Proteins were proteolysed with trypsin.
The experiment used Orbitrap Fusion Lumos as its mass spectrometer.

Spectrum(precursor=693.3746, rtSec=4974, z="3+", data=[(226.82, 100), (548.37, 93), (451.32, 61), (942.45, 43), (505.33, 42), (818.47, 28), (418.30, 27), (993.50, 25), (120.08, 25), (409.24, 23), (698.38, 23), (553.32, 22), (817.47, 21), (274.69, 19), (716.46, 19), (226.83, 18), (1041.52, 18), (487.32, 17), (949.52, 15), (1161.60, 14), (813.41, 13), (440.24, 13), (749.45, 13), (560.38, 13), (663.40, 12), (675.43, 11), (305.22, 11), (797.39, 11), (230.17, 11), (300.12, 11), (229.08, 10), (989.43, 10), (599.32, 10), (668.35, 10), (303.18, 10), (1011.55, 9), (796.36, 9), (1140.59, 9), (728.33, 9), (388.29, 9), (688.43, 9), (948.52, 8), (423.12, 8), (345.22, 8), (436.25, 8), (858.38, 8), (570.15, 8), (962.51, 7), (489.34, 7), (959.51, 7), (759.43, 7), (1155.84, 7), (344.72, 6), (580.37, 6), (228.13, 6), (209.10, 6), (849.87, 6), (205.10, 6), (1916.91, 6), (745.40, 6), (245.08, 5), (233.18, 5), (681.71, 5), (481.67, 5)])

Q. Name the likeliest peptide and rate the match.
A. [TMTpro]-MYVN[Deamidated]EVFGGLDPK[TMTpro] - near certain

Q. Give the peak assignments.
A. 451.32 = y1, 548.37 = y2, 274.69 = y2++, 663.40 = y3, 436.25 = b1, 599.32 = b2, 698.38 = b3, 813.41 = b4, 942.45 = b5, 1041.52 = b6, 228.13 = int. GGL, 120.08 = imm(F), 305.22 = whole tag